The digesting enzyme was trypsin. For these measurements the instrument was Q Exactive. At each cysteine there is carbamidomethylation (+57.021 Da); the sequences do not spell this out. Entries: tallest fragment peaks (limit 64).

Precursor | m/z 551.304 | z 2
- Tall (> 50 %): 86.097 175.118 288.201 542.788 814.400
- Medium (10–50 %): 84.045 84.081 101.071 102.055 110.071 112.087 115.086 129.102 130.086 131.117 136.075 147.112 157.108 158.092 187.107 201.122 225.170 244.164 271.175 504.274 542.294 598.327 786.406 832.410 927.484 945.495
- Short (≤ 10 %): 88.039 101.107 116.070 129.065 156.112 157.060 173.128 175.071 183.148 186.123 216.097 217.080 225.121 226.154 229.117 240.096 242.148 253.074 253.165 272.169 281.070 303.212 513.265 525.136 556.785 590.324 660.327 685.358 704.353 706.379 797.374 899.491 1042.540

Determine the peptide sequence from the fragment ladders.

Neutral precursor mass: 1100.593 Da, from m/z 551.304 at charge 2+.

The y series is read from the C-terminus and starts from water plus a proton (19.018):
y1 175.118: +156.100 = R
y2 288.201: +113.083 = L/I
y4 504.274: +216.073 = a gap that may be D + T, or E + S (this step gives no order)
y6 704.353: +200.079 = a gap that may be A + E (this step gives no order)
y7 832.410: +128.057 = Q
y8 945.495: +113.085 = L/I
What is left from the last y ion to MH+: 156.11 = R

b series, N-terminal residue first, counted from a proton (1.007):
b ion 598.327: +597.320 = an unread stretch
b ion 685.358: +87.031 = S
b ion 814.400: +129.042 = E
b ion 927.484: +113.084 = L/I
Gap between the last b ion and the whole peptide (MH+, less water): 156.11 = R

Combined: RLQ[gap 200.079]SELR. These steps give only the mass of each gap. Each L may be isoleucine.

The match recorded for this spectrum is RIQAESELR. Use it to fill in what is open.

200.079: AE, 200.080 by calculation
The peptide's calculated mass is 1100.594 Da.

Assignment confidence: 99%
Annotation:
84.045	Imm-E-H2O
86.097	Imm-L/I
101.071	Imm-Q
102.055	Imm-E
112.087	Imm-R-NH3
157.108	y1-H2O
158.092	y1-NH3
175.118	y1
217.080	internal-ES
242.148	internal-IQ
253.165	b2-NH3
271.175	y2-NH3
288.201	y2
504.274	y4
542.294	precursor-H2O^2
542.788	precursor-NH3^2
598.327	b5
685.358	b6
704.353	y6
786.406	a7
797.374	b7-NH3
814.400	b7
832.410	y7
899.491	a8
927.484	b8
945.495	y8